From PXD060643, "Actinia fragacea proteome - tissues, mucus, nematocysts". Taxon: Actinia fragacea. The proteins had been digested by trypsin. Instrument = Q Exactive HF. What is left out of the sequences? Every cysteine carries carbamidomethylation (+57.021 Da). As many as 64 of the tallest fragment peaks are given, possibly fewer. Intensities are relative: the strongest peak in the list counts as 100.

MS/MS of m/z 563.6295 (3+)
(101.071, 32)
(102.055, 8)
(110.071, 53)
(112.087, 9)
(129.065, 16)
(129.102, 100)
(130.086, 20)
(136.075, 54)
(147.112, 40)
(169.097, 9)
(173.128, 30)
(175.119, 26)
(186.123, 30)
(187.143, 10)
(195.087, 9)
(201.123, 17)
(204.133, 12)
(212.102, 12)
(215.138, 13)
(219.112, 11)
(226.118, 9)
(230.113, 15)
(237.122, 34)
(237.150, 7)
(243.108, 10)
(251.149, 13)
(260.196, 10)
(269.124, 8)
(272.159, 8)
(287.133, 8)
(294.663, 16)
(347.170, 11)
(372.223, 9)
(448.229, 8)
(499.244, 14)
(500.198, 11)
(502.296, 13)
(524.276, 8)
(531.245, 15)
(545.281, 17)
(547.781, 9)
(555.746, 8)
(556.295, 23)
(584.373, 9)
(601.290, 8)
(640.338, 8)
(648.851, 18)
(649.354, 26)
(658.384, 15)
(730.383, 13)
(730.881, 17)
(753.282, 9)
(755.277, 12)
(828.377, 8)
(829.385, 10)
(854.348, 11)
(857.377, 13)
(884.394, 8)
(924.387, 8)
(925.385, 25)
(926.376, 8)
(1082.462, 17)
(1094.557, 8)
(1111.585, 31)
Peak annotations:
a2 101.071
b2 129.065
y1-H2O 129.102
y1-NH3 130.086
imm. Y 136.075
y1 147.112
b3-H2O 212.102
b3 230.113
y2 260.196
y4 502.296
y10-NH3++ 547.781
y10++ 556.295
y12-NH3++ 640.338
y12++ 648.851
y12++ isotope 649.354
y6 658.384
y13++ 730.383
y13++ isotope 730.881
y10-NH3 1094.557
y10 1111.585
Leading candidate: GATYGKPNNQGVNQLK [very high]
Modified residues: none
Calculated monoisotopic mass: 1687.8642 Da
Explained intensity: 45%
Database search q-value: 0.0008
Source protein: Ribosomal protein L15 (LOC116306391, A0A6P8J417)
Location: 110-125
Precursor neutral mass: 1687.867 Da